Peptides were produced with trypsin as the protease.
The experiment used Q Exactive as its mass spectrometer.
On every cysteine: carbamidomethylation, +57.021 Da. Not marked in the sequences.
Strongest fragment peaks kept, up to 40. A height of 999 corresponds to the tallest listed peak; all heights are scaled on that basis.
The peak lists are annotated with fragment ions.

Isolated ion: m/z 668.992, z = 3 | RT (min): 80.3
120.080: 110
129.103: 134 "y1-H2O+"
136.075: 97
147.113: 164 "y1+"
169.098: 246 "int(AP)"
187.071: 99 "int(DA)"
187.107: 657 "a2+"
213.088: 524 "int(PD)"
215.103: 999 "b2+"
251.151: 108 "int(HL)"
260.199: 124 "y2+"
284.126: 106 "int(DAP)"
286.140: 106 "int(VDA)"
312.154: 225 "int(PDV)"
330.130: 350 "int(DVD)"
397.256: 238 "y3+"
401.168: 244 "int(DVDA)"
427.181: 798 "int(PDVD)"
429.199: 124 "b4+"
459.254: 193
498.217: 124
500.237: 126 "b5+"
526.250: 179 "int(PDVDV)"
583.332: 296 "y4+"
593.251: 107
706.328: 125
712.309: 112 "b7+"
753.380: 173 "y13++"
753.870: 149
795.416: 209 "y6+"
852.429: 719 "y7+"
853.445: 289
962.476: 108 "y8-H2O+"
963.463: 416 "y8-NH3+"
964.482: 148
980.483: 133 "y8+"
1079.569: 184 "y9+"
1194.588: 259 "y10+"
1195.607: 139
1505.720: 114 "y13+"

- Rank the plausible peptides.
  VDVDAPDVDVQGPDWHLK (0.98)

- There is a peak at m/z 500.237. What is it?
  Peak at m/z 500.237, assigned b5+: the first 5 residues (VDVDA), charge 1+.